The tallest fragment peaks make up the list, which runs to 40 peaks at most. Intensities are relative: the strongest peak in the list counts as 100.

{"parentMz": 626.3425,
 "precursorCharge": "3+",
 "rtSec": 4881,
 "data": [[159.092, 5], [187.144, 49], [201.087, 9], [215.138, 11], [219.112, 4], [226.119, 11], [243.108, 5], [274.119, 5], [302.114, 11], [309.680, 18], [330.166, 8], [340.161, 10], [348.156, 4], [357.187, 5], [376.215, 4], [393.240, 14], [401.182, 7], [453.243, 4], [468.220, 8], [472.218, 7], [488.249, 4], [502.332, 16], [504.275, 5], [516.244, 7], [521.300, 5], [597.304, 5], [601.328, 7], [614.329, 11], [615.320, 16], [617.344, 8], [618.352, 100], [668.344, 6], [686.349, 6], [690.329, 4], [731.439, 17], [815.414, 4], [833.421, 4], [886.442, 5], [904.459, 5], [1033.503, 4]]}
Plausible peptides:
- TIDWVAFAEIIPQNQK[+4.0251] (confidence 0.99)
Modifications: a SILAC label on K16 | Molecular formula: C87H129[2H]4N21O25 | Explained intensity: 90% | Bonds covered: 12 of 15 | Protein: ATP synthase peripheral stalk subunit d, mitochondrial (ATP5PD, O75947) | Position in protein: 10-25 | Species: Homo sapiens | Order not shown by the fragments: T1-I2, N14-K16
What each peak is:
m/z 618.352: y5
m/z 187.144: a2
m/z 309.680: y5^2
m/z 731.439: y6
m/z 615.320: b5
m/z 393.240: y3
m/z 215.138: b2
m/z 302.114: internal DW
m/z 226.119: internal PQ
m/z 340.161: internal PQN
m/z 201.087: internal AE
m/z 468.220: internal PQNQ
m/z 330.166: b3
m/z 601.328: y5-NH3
m/z 401.182: internal DWV
m/z 516.244: b4
m/z 472.218: internal DWVA
m/z 668.344: b6-H2O
m/z 686.349: b6
m/z 521.300: y4
m/z 904.459: b8
m/z 274.119: internal DW-CO
m/z 504.275: y4-NH3
m/z 597.304: b5-H2O
m/z 886.442: b8-H2O
m/z 159.092: imm(W)
m/z 243.108: internal QN
m/z 376.215: y3-NH3
m/z 833.421: b7
m/z 219.112: internal AF
m/z 1033.503: b9
m/z 815.414: b7-H2O
m/z 488.249: a4
m/z 453.243: internal IPQN
m/z 348.156: internal FAE

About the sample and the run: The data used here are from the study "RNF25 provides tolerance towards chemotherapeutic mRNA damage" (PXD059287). organism=Homo sapiens. Recorded for this sample: strain: HAP1; material: cells; dose: 5 µM; time: 4 hours; extract: diGly (ubiquitin remnant) peptide enrichment. Digestion: trypsin. Instrument: Q Exactive Plus; fragmentation: HCD.